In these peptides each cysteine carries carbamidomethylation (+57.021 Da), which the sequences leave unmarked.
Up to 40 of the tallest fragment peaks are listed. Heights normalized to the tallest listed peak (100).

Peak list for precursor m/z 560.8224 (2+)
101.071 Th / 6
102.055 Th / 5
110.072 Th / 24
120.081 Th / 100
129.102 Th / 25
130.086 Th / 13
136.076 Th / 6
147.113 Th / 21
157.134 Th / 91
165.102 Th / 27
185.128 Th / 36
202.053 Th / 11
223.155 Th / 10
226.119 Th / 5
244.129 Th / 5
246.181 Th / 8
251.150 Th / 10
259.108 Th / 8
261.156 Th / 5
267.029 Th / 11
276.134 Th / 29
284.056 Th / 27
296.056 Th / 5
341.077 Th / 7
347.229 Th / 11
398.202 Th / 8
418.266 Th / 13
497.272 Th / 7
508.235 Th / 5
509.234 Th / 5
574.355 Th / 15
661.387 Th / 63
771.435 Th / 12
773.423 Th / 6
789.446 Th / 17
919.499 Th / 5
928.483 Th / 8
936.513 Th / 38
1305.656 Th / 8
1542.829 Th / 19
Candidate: AIFQSGVATVK
Confidence in the match: high, 99%
PTMs: none
Chemical formula: C51H85N13O15
Theoretical neutral mass: 1119.6288 Da
Precursor error: +1.3 ppm
Bonds covered: 8 of 10
Labelled peaks: 101.071 (imm(Q)) | 120.081 (imm(F)) | 129.102 (y1-H2O) | 130.086 (y1-NH3) | 147.113 (y1) | 157.134 (a2) | 185.128 (b2) | 226.119 (internal-SGV-H2O) | 244.129 (internal-SGV) | 246.181 (y2) | 276.134 (internal-FQ) | 347.229 (y3) | 418.266 (y4) | 574.355 (y6) | 661.387 (y7) | 771.435 (y8-H2O) | 789.446 (y8) | 936.513 (y9)

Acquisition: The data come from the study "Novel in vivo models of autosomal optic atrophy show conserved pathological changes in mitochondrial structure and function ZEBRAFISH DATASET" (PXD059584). The sample originates from Danio rerio. Experimental condition: material: larval heads. Enzyme used for proteolysis: trypsin. The data come from Q Exactive. Peaks come from MaxQuant's processed lists, in which most multiply charged fragments are given as 1+.